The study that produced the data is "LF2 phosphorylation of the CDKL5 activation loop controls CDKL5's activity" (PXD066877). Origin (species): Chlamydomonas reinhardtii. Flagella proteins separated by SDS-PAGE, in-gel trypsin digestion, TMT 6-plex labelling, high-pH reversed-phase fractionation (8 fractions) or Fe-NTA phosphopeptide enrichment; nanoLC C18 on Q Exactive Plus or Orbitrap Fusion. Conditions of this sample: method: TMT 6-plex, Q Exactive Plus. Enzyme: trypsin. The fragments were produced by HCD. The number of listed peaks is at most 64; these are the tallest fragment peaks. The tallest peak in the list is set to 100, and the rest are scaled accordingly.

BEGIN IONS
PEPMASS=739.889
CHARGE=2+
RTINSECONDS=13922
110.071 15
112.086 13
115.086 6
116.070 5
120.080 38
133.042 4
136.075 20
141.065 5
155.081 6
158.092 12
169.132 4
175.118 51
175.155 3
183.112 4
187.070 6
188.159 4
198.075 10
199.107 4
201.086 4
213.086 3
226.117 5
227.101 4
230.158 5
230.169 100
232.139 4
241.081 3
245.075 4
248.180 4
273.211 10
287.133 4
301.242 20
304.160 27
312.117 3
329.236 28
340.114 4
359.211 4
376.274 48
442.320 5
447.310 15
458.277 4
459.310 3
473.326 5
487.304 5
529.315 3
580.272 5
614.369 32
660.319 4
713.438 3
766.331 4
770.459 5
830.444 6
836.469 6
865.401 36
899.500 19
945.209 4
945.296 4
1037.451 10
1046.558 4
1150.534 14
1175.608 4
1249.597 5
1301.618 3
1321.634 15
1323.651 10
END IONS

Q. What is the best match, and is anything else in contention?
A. [+229.1629]-VLGDVGEFQ[+0.9840]ER
Match confidence: secure

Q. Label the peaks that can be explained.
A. 175.118 (y(1) +R), 304.160 (y(2) +E), 580.272 (y(4) +FQ[+0.9840]), 766.331 (y(6) +GE), 865.401 (y(7) +V), 1037.451 (y(9) +GD), 1150.534 (y(10) +L), 329.236 (b(1) +[+229.1629]-V), 442.320 (b(2) +L), 614.369 (b(4) +GD), 713.438 (b(5) +V), 770.459 (b(6) +G), 899.500 (b(7) +E), 1046.558 (b(8) +F), 1175.608 (b(9) +Q[+0.9840]), 158.092 (y(1)-NH3), 287.133 (y(2)-NH3), 301.242 (a(1)), 187.070 (int. GE), 112.086 (immonium R-NH3), 120.080 (immonium F), 230.169 (cleaved tag)

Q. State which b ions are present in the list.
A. b1, b2, b4, b5, b6, b7, b8 and b9.

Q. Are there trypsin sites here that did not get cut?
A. No.